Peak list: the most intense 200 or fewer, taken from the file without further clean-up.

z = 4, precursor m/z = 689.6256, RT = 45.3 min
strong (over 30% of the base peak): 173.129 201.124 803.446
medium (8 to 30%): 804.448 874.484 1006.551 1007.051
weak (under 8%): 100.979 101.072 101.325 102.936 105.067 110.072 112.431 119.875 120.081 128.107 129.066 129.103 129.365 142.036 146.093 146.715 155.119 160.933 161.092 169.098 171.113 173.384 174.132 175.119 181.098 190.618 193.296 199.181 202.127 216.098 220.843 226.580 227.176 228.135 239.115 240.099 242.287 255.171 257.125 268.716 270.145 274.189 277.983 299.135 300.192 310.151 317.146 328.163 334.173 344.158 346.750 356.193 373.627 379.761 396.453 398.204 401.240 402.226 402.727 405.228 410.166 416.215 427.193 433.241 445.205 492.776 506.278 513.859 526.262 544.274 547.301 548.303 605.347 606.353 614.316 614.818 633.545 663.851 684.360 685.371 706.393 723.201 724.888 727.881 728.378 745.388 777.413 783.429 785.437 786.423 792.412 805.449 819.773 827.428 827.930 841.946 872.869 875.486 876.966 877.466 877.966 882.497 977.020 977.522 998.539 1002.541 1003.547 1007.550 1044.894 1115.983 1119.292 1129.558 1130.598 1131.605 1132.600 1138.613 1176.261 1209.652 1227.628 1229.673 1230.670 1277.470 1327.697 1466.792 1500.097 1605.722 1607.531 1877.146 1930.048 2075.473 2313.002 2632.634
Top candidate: SIVTSQQPAGHAIHVVQQAPTVTMVR [confident]
Modified residues: none | Elemental formula: C119H199N37O36S | Calculated mass: 2754.4599 Da | Error: +4.8 ppm | Cleavages seen: 15 of 25 | From protein: Forkhead box protein K1 (FOXK1, P85037) | Neutral mass: 2754.473 Da | Order taken from the database: S1-I2, S5-Q7, P8-V15
Interpreted peaks:
a2: 173.129
y7: 803.446
b2: 201.124
y7 13C: 804.448
y19^2 13C: 1007.051
y8: 874.484
y19^2: 1006.551
imm Q: 101.072
y9: 1002.541
a2 13C: 174.132
imm H: 110.072
b3: 300.192
y19^2 13C2: 1007.550
y10: 1130.598
y5: 605.347
int(QQ): 257.125
y7 13C2: 805.449
y11: 1229.673
b17^2: 877.466
int(SQ): 216.098
y8 13C: 875.486
y4: 506.278
y6: 706.393
b2 13C: 202.127
int(SQQ): 344.158
y10 13C: 1131.605
y7-H2O: 785.437
int(TSQQ): 445.205
y11 13C: 1230.670
y1: 175.119
y7^2: 402.226
int(PAGHAI): 547.301
y9 13C: 1003.547
int(QAPT): 398.204
b19^2: 977.020
y3: 405.228
int(TSQ-H2O): 299.135
int(APT): 270.145
b4: 401.240
int(AG): 129.066
int(VTSQ): 416.215
y2: 274.189
int(TSQ): 317.146
b19^2 13C: 977.522
y5 13C: 606.353
int(QQA): 328.163
y7^2 13C: 402.727
y10 13C2: 1132.600
int(VQ): 228.135
y7-NH3: 786.423
int(PAGHAI) 13C: 548.303
b17^2 13C: 877.966
int(VQQ): 356.193
y13-NH3^2: 724.888
int(PA): 169.098
precursor-NH3^4: 685.371

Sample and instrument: Source species: Homo sapiens. Deep site-specific mapping of SUMO2/3 acceptor lysines in human U2OS cells using a lysine-deficient (K0) SUMO enrichment strategy, with analysis of co-modification by phosphorylation and other PTMs. Replicate preparations in several series were analysed both unfractionated and as peptide fractions. Recorded for this sample: strain: U2OS; material: cells; method: Q Exactive HF; fraction: F4. Acquired with HCD fragmentation.